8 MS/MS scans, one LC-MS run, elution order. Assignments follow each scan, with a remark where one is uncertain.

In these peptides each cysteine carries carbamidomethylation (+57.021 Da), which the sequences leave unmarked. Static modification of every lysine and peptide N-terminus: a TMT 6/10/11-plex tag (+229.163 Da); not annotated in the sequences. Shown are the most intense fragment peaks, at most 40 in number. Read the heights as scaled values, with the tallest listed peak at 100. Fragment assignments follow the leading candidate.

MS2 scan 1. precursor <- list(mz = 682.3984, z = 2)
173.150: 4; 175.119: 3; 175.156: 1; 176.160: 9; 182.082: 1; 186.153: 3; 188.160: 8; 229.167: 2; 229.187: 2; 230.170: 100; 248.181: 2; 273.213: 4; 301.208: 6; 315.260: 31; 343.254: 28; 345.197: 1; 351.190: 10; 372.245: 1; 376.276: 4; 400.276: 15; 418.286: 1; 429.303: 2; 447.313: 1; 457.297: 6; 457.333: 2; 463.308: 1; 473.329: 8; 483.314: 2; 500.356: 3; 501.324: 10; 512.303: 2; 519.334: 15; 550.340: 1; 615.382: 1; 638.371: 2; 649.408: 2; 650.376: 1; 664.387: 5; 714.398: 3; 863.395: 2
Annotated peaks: [(376.276, "y1 +K"), (463.308, "y2 +S"), (550.340, "y3 +S"), (649.408, "y4 +V"), (301.208, "b1 +A"), (372.245, "b2 +A"), (714.398, "b6"), (273.213, "a1"), (230.170, "whole tag")]
Call: AAGGLDVSSK at M+1, 0.75

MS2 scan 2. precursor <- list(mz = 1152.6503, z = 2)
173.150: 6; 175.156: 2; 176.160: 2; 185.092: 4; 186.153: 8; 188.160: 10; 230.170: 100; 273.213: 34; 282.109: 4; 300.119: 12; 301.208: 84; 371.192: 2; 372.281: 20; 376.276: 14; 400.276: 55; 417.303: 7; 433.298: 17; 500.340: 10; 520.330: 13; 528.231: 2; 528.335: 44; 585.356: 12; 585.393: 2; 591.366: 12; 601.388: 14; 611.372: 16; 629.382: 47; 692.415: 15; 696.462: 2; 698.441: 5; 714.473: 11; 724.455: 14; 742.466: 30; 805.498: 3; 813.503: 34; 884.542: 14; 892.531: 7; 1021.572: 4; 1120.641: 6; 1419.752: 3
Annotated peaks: [(376.276, "y1 +K"), (433.298, "y2 +G"), (520.330, "y3 +S"), (591.366, "y4 +A"), (692.415, "y5 +T"), (805.498, "y6 +L"), (892.531, "y7 +S"), (1021.572, "y8 +E"), (1120.641, "y9 +V"), (1419.752, "y12 +PSD"), (301.208, "b1 +A"), (400.276, "b2 +V"), (528.335, "b3 +Q"), (629.382, "b4 +T"), (742.466, "b5 +L"), (813.503, "b6 +A"), (884.542, "b7 +A"), (611.372, "b4-H2O"), (724.455, "b5-H2O"), (273.213, "a1"), (372.281, "a2"), (500.340, "a3"), (601.388, "a4"), (714.473, "a5"), (185.092, "int PS"), (282.109, "int PSD-H2O"), (300.119, "int PSD"), (528.231, "int PSDVE"), (230.170, "whole tag")]
Call: AVQTLAAPSDVESLTASGK at M+1, 0.99
Matched intensity: 92%

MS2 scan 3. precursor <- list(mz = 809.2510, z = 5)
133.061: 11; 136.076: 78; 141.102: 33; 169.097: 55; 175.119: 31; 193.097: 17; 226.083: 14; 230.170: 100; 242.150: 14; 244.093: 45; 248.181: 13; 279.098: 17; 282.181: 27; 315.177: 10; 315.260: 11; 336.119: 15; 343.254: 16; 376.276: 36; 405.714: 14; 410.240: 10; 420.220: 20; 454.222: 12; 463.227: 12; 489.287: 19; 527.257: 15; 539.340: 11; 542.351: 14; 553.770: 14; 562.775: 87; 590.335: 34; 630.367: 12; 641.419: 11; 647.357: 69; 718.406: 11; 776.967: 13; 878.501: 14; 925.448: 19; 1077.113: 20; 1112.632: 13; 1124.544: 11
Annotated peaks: [(376.276, "y1 +K"), (1077.113, "y13(2+)"), (718.406, "y13(3+)"), (1112.632, "y14(2+) +A"), (878.501, "y18(3+)"), (489.287, "b3 +GTT"), (590.335, "b4 +T"), (647.357, "b5 +G"), (925.448, "b7 +YD"), (1124.544, "b9 +QA"), (242.150, "int AVA"), (282.181, "int ALP"), (336.119, "int GYD"), (410.240, "int PALQ"), (136.076, "Y immonium"), (230.170, "whole tag")]
Call: GTTTGYDQAVALPALQAGGDESLFKENNKK at M+2, 0.90
Matched intensity: 49% | Organism: Emiliania huxleyi

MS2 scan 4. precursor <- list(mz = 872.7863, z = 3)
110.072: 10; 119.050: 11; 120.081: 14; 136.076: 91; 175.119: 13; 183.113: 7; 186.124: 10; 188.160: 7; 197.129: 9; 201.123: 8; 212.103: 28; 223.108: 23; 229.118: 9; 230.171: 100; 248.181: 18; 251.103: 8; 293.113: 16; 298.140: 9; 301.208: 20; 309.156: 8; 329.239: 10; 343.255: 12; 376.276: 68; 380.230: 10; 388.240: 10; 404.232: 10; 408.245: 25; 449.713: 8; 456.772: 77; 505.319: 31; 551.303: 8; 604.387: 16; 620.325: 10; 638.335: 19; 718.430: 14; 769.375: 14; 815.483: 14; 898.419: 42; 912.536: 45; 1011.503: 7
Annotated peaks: [(376.276, "y1 +K"), (505.319, "y2 +E"), (604.387, "y3 +V"), (718.430, "y4 +N"), (815.483, "y5 +P"), (408.245, "y5(2+)"), (912.536, "y6 +P"), (456.772, "y6(2+)"), (301.208, "b1 +A"), (388.240, "b2 +S"), (551.303, "b3 +Y"), (638.335, "b4 +S"), (769.375, "b5 +M"), (898.419, "b6 +E"), (1011.503, "b7 +L"), (620.325, "b4-H2O"), (197.129, "int VP"), (201.123, "int LD-CO"), (212.103, "int PN"), (223.108, "int SY-CO"), (229.118, "int LD"), (251.103, "int SY"), (293.113, "int YE"), (309.156, "int PPN"), (136.076, "Y immonium"), (230.171, "whole tag")]
Call: ASYSMELDSYEVVPPNVEK at M+1, 0.99
Matched intensity: 83%

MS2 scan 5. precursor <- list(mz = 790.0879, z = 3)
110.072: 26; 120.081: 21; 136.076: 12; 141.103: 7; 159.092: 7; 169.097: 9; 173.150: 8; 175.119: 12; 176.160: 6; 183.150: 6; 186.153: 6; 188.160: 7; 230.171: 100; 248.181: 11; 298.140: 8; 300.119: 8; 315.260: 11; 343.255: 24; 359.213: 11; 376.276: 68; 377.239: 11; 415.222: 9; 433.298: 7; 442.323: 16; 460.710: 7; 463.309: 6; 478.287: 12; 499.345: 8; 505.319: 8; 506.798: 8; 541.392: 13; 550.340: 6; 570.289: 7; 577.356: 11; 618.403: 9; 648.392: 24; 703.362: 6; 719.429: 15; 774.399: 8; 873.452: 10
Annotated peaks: [(376.276, "y1 +K"), (359.213, "b1 +E"), (703.362, "b4 +SAW"), (774.399, "b5 +A"), (570.289, "b8(2+) +HLD"), (110.072, "H immonium"), (159.092, "W immonium"), (230.171, "whole tag")]
Call: ESAWAHLDIAGPVWNDK at M+1, 0.45 / ESAWAHLDIAGPVWN(+0.98)DK, 0.05

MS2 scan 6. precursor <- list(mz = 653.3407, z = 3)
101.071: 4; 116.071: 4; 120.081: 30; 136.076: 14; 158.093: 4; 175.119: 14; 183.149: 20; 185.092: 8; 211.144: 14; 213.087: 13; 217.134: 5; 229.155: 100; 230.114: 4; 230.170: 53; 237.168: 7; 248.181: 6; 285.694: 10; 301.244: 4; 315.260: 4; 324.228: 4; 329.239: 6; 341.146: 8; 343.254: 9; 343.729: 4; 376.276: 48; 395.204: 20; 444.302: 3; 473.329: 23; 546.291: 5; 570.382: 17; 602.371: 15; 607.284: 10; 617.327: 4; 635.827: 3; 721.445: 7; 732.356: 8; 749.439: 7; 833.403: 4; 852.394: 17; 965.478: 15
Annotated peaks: [(175.119, "y1 +R"), (395.204, "y3 +GY"), (607.284, "y5 +PD"), (343.254, "b1 +I"), (444.302, "b2 +T"), (602.371, "b4 +TG"), (749.439, "b5 +F"), (158.093, "y1-NH3"), (315.260, "a1"), (721.445, "a5"), (341.146, "int PDQ"), (101.071, "Q immonium"), (120.081, "F immonium"), (136.076, "Y immonium"), (230.170, "whole tag")]
Call: ITTGFIPDQFPDGYR at M+2, 0.75 / ITTGFIPDQ(+0.98)FPDGYR at M+1, 0.10
Organism: Emiliania huxleyi

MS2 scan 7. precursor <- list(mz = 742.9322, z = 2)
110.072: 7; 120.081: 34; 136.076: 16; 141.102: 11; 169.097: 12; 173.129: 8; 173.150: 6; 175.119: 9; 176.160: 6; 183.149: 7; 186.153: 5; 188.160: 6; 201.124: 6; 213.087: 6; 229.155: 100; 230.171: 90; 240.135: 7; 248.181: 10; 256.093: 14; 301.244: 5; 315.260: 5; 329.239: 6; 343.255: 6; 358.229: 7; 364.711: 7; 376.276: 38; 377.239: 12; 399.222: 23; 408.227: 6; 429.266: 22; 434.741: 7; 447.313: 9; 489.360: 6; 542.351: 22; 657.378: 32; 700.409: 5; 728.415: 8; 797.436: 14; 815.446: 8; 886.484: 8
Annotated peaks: [(229.155, "y2 +PL"), (358.229, "b2 +GA"), (429.266, "b3 +A"), (542.351, "b4 +I"), (657.378, "b5 +D"), (728.415, "b6 +A"), (815.446, "b7 +S"), (886.484, "b8 +A"), (797.436, "b7-H2O"), (230.171, "whole tag")]
Call: GAAIDASAVSLAPL, 0.99
Matched intensity: 50%

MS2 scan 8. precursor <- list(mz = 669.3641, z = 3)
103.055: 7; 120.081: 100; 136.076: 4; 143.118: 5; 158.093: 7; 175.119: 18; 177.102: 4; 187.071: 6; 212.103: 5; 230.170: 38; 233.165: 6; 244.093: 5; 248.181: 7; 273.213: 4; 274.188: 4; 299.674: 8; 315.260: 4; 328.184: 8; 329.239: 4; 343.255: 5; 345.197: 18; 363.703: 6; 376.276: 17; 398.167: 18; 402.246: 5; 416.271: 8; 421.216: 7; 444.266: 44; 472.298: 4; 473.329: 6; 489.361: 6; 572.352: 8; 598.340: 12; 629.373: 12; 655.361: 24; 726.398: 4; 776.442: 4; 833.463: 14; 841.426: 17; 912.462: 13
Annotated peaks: [(175.119, "y1 +R"), (274.188, "y2 +V"), (402.246, "y3 +Q"), (572.352, "y5 +GI"), (629.373, "y6 +G"), (776.442, "y7 +F"), (833.463, "y8 +G"), (345.197, "b1 +D"), (444.266, "b2 +V"), (598.340, "b4 +PG"), (655.361, "b5 +G"), (726.398, "b6 +A"), (841.426, "b7 +D"), (912.462, "b8 +A"), (158.093, "y1-NH3"), (416.271, "a2"), (187.071, "int AD"), (212.103, "int PGG"), (244.093, "int GAD"), (398.167, "int PGGAD"), (120.081, "F immonium"), (230.170, "whole tag")]
Call: DVPGGADAFIGFGGIQVR at M+1, 0.99
Matched intensity: 77%

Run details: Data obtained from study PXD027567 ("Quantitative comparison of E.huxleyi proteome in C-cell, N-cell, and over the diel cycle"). The sample is from Emiliania huxleyi. Quantitative TMT proteomics of whole-cell Emiliania huxleyi proteome over a 24 hour light/dark cycle, and comparing calcifying C-cells with non-calcifying N-cells. The design samples time points across the diel cycle. Cleavage enzyme: trypsin. These are HCD spectra acquired on Q Exactive HF.